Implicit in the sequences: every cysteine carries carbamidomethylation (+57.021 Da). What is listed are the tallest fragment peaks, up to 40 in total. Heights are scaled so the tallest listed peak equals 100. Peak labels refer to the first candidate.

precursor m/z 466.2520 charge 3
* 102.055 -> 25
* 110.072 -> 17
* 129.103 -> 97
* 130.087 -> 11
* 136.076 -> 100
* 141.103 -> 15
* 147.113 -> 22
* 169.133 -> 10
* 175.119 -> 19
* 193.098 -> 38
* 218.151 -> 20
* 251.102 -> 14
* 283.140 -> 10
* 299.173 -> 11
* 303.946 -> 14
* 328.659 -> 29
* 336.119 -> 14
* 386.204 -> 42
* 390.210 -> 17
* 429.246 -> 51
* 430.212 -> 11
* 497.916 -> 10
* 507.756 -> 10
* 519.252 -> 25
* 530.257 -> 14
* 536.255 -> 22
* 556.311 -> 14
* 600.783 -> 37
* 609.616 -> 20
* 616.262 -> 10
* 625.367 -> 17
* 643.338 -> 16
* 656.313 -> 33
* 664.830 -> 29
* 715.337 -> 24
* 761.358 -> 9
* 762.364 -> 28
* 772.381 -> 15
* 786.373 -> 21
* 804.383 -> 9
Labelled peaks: y1 (147.113) | y4 (429.246) | y6 (625.367) | b5 (530.257) | b6 (643.338) | b7 (772.381) | y1-H2O (129.103) | y1-NH3 (130.087) | E immonium (102.055)
Candidate: KGQESIEPVPGQK (prob. 0.90)
Error: -1.2 ppm
Backbone bonds with an ion: 5 of 12
Protein: Translation initiation factor eIF2B subunit gamma (Eif2b3, B1AUN2)
Position in protein: 134-146
Residues the ladder does not order: K1-S5, P8-V9, P10-Q12

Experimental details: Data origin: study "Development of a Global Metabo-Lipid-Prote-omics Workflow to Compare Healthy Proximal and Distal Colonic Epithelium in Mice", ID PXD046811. The sample derives from Mus musculus. Experimental condition: genotype: wild type; health: healthy. Digestion protease: trypsin. MS2 spectra: HCD, acquired on Q Exactive HF-X.